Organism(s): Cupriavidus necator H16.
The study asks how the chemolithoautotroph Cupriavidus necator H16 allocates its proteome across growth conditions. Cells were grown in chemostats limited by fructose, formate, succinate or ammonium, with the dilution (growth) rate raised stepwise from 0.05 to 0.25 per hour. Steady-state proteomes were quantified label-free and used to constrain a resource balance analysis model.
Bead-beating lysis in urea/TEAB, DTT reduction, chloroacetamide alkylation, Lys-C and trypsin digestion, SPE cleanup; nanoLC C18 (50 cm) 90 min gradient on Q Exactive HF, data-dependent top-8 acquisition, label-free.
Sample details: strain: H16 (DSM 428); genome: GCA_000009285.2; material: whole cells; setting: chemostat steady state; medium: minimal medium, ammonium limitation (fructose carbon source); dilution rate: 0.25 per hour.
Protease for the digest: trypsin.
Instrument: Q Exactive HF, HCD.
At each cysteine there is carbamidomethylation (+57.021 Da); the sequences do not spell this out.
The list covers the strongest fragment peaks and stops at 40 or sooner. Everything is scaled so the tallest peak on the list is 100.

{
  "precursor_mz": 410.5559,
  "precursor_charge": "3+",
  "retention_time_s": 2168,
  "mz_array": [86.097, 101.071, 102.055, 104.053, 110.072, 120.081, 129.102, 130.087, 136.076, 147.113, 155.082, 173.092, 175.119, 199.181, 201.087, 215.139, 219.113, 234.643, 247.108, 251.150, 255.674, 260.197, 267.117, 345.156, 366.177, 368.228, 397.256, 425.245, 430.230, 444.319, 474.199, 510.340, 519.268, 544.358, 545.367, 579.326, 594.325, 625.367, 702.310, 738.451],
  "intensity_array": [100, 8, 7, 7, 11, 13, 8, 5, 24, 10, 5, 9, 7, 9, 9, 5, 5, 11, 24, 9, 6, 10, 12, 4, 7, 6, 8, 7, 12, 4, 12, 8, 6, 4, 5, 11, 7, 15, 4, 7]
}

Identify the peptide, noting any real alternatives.
1) QYAEIN(deam)LHLK (confident)

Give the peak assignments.
| m/z | ion |
|---|---|
| 86.097 | Imm-L/I |
| 101.071 | a1 |
| 102.055 | Imm-E |
| 110.072 | Imm-H |
| 129.102 | y1-H2O |
| 130.087 | y1-NH3 |
| 136.076 | Imm-Y |
| 147.113 | y1 |
| 173.092 | AE-CO internal |
| 201.087 | AE internal |
| 251.150 | LH internal |
| 255.674 | y4++ |
| 260.197 | y2 |
| 345.156 | b3-H2O |
| 366.177 | N(deam)LH internal |
| 397.256 | y3 |
| 425.245 | y7-H2O++ |
| 474.199 | b4-H2O |
| 510.340 | y4 |
| 625.367 | y5 |
| 702.310 | b6-H2O |
| 738.451 | y6 |

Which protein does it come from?
Ribosome hibernation promoting factor (hpf, P28613), residues 53 to 62.